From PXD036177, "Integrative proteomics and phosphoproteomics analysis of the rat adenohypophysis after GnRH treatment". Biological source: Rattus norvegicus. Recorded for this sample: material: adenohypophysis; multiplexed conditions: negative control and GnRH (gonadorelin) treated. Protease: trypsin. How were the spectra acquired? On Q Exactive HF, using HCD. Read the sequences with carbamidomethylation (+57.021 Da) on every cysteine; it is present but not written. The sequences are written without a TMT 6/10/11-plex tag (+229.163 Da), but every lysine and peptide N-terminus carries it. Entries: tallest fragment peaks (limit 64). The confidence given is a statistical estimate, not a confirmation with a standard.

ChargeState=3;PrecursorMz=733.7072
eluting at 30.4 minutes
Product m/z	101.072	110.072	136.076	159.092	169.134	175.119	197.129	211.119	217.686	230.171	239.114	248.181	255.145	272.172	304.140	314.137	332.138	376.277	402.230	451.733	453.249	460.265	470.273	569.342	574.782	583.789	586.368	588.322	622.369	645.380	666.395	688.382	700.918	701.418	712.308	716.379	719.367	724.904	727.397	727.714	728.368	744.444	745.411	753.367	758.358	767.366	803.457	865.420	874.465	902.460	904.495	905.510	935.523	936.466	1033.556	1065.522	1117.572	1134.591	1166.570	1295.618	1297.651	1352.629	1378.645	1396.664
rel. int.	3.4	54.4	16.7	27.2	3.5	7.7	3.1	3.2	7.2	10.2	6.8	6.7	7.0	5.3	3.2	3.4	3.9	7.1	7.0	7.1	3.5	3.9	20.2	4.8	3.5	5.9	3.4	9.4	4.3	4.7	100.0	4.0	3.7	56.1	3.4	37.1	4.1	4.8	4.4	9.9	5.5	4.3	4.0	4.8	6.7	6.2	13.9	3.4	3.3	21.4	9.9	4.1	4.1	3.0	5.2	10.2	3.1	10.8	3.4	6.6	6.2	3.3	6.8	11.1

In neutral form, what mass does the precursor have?
2198.100 Da, where the mass equals 3 times (m/z − 1.00728).

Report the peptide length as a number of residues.
The peptide has 16 residues.

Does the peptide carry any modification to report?
Negative.

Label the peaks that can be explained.
175.119  y1
272.172  y2
470.273  y4
569.342  y5
666.395  y6
803.457  y7
402.230  y7++
904.495  y8
1033.556  y9
1134.591  y10
1297.651  y11
460.265  b2
588.322  b3
716.379  b4
902.460  b5
1065.522  b6
1166.570  b7
1295.618  b8
1396.664  b9
767.366  b10++
865.420  b12++
255.145  y2-NH3
453.249  y4-NH3
1117.572  y10-NH3
1378.645  b9-H2O
758.358  b10-H2O++
688.382  a4
874.465  a5
169.134  PV-CO internal
197.129  PV internal
211.119  TH-CO internal
239.114  TH internal
101.072  Q immonium
110.072  H immonium
136.076  Y immonium
159.092  W immonium
230.171  cleaved tag

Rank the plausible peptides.
ETQQWYTETHPVPTPR
Probability correct: 0.99

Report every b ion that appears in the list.
b2, b3, b4, b5, b6, b7, b8, b9, b10 and b12.

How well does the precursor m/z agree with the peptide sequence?
The deviation from the calculated m/z of 733.7059 is +1.7 ppm.